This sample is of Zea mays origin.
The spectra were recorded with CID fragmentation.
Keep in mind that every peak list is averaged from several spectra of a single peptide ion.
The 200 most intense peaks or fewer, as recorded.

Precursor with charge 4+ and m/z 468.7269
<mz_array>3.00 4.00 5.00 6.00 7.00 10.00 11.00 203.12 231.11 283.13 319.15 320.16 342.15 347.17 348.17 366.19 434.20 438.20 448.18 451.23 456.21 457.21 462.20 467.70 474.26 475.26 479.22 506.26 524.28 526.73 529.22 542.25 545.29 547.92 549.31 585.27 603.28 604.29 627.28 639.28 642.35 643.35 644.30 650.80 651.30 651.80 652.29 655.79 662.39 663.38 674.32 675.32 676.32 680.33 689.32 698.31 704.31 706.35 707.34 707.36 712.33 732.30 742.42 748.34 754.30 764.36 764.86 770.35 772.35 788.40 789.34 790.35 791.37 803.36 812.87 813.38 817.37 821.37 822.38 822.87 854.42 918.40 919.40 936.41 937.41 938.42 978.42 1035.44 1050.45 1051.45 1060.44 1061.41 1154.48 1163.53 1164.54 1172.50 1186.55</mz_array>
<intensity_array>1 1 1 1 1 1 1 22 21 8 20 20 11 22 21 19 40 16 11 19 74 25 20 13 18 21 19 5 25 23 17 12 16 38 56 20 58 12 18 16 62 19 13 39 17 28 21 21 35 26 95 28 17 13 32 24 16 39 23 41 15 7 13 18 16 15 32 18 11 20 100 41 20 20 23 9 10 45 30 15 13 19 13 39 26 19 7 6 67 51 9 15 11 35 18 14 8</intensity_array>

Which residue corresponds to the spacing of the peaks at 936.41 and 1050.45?
For a gap of 114.04, the match is asparagine (N), with residue mass 114.04.

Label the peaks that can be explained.
789.34 (y7); 674.32 (y6); 456.21 (y4); 1050.45 (y9); 603.28 (y5); 1051.45 (y9 isotope); 821.37 (y14++); 790.35 (y7 isotope); 434.20 (y11+++); 650.80 (y11++); 936.41 (y8); 547.92 (y14+++); 1163.53 (y10); 675.32 (y6 isotope); 937.41 (y8 isotope); 457.21 (y4 isotope); 812.87 (y14-NH3++); 707.34 (y12++); 203.12 (a2); 231.11 (b2); 585.27 (y5-H2O); 319.15 (y3); 938.42 (y8 2nd isotope); 918.40 (y8-H2O); 1164.54 (y10 isotope); 651.30 (y11++ isotope); 676.32 (y6 2nd isotope); 438.20 (y4-H2O); 764.36 (y13++); 919.40 (y8-H2O isotope); 604.29 (y5 isotope); 342.15 (int FHG); 448.18 (int NFDA); 813.38 (y14-NH3++ isotope)

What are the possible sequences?
MVNNIHLNFDAFHGDK
Chance of being right: 0.99
Not ruled out: none in contention

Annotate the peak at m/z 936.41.
The ion at m/z 936.41 is y8, corresponding to the last 8 residues (FDAFHGDK), charge 1+.

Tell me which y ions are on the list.
y3, y4, y5, y6, y7, y8, y9, y10, y11, y12, y13 and y14.

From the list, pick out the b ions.
b2.